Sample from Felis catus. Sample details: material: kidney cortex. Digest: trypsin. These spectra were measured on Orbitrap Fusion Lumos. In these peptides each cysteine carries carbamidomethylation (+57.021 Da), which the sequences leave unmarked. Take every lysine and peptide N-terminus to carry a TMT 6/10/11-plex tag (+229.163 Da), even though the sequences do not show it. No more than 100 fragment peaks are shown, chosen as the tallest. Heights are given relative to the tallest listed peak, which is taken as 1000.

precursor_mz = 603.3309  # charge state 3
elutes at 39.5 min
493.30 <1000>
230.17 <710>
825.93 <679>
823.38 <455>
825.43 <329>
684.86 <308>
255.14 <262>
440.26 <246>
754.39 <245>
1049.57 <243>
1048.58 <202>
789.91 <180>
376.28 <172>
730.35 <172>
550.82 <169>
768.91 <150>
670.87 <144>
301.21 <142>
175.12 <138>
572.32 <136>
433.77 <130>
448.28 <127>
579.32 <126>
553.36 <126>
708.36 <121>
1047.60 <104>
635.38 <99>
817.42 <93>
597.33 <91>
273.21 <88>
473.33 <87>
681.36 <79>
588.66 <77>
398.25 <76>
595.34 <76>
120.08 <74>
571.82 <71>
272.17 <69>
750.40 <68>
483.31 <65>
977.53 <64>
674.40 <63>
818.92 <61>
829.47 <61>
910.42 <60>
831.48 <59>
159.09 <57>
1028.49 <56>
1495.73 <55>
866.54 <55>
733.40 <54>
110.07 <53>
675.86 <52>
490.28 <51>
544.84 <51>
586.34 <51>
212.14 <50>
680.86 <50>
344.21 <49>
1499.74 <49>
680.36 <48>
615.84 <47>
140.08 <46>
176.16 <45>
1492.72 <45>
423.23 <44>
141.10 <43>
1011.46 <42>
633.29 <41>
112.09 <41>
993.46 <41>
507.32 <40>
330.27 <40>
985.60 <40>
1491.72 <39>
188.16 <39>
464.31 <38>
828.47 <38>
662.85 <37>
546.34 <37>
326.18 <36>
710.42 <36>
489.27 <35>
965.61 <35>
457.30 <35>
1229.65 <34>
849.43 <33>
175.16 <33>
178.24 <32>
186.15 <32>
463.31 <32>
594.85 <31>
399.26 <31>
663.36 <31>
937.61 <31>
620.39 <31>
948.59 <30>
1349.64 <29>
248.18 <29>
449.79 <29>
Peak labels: 175.12 -> y1+; 272.17 -> y2+; 440.26 -> y4+; 399.26 -> y5++; 449.79 -> y6++; 985.60 -> y7+; 493.30 -> y7++; 550.82 -> y8++; 680.86 -> y10++; 754.39 -> y11++; 301.21 -> b1+; 448.28 -> b2+; 579.32 -> b3+; 708.36 -> b4+; 823.38 -> b5+; 910.42 -> b6+; 1011.46 -> b7+; 684.86 -> b8++; 768.91 -> b10++; 255.14 -> y2-NH3+; 326.18 -> y3-NH3+; 423.23 -> y4-NH3+; 993.46 -> b7-H2O+; 675.86 -> b8-H2O++; 273.21 -> a1+; 680.36 -> a4+; 597.33 -> parent-H2O+++; 546.34 -> internal-STK; 112.09 -> immonium R-NH3; 120.08 -> immonium F; 230.17 -> whole tag; 681.36 -> y10++ 13C
Call: AFMEDSTKPAPR [0.99]
Modifications: only the fixed ones
Monoisotopic mass: 1806.9704 Da
Precursor mass error: +0.3 ppm
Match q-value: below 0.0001
Neutral mass: 1806.971 Da